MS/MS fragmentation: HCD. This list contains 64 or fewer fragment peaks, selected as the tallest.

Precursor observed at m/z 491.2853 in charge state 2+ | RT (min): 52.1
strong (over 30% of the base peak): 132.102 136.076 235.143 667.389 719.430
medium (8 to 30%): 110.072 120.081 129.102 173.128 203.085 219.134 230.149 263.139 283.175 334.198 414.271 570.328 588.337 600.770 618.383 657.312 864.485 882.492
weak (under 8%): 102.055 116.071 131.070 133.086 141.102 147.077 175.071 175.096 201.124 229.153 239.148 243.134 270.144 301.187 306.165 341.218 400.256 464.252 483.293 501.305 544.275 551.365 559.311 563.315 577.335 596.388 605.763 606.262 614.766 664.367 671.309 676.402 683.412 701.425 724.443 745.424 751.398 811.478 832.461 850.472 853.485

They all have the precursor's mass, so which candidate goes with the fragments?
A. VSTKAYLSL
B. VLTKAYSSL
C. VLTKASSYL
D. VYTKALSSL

D fits best. b and y ions matched to peaks: 4 for A, 6 for B, 3 for C and 10 for D.

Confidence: 99%
Peak labels:
ion	m/z
y1	132.102
y2	219.134
y3	306.165
y6	618.383
y7	719.430
y8	882.492
b2	263.139
b5	563.315
b6	676.402
b8	850.472
y2-H2O	201.124
y7-H2O	701.425
y8-H2O	864.485
b7-H2O	745.424
b8-H2O	832.461
a2	235.143
int(SS-CO)	147.077
int(SS)	175.071
int(TK)	230.149
int(TKA-H2O)	283.175
int(TKA)	301.187
int(KALS)	400.256
int(TKAL)	414.271
int(YTKA)	464.252
imm. Y	136.076